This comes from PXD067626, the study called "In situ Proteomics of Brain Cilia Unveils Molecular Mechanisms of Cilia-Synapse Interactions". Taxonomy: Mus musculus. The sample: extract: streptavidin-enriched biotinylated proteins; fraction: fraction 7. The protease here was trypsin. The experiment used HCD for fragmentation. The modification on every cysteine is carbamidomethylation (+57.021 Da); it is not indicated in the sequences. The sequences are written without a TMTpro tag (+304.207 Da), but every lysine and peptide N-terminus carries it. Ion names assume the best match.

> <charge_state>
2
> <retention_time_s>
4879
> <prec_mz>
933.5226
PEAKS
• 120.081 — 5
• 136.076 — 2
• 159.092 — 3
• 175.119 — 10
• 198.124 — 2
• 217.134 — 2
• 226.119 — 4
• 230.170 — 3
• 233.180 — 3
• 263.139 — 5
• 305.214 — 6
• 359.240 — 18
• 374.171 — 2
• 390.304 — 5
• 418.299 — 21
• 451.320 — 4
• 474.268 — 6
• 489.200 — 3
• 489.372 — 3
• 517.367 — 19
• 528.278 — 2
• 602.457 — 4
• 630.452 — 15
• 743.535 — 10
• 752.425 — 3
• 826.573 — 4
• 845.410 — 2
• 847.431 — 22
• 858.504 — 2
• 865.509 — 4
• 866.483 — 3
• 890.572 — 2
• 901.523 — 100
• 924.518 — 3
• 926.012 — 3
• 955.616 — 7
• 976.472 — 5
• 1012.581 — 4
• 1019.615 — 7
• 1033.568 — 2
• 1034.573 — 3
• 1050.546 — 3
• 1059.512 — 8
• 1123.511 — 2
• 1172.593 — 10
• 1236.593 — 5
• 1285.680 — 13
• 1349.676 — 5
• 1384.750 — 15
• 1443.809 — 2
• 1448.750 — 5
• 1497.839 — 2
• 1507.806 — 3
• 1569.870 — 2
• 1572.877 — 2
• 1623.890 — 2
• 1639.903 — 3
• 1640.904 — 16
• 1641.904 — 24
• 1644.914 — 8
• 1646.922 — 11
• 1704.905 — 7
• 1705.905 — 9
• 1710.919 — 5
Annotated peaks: y1 +R at 175.119, y3 +AL at 359.240, y4 +D at 474.268, y7 +PFE at 847.431, y8 +E at 976.472, y9 +M[+15.9949] at 1123.511, y10 +L at 1236.593, y11 +I at 1349.676, y12 +V at 1448.750, b1 +L at 418.299, b2 +V at 517.367, b3 +I at 630.452, b4 +L at 743.535, b5 +M[+15.9949] at 890.572, b6 +E at 1019.615, b10 at 1507.806, y9-CH4SO at 1059.512, y10-CH4SO at 1172.593, y11-CH4SO at 1285.680, y12-CH4SO at 1384.750, b5-CH4SO at 826.573, b6-CH4SO at 955.616, b10-CH4SO at 1443.809, a1 at 390.304, a2 at 489.372, a3 at 602.457, precursor-CH4SO^2 at 901.523, precursor-H2O^2 at 924.518, int. EPF at 374.171, int. PFED at 489.200, imm. F at 120.081, tag ion at 305.214
Interpretation: LVILM[+15.9949]EPFEDALR
Probability correct: 0.99
Other possibilities: none close
Mods: oxidation on M5
Elemental formula: C79[13C]7H141N17[15N]2O24S
Intensity explained: 70%
Protein: Long-chain-fatty-acid--CoA ligase 6 (Acsl6, Q91WC3)
Observed mass: 1865.031 Da
Order taken from the database: P7-E9, A11-L12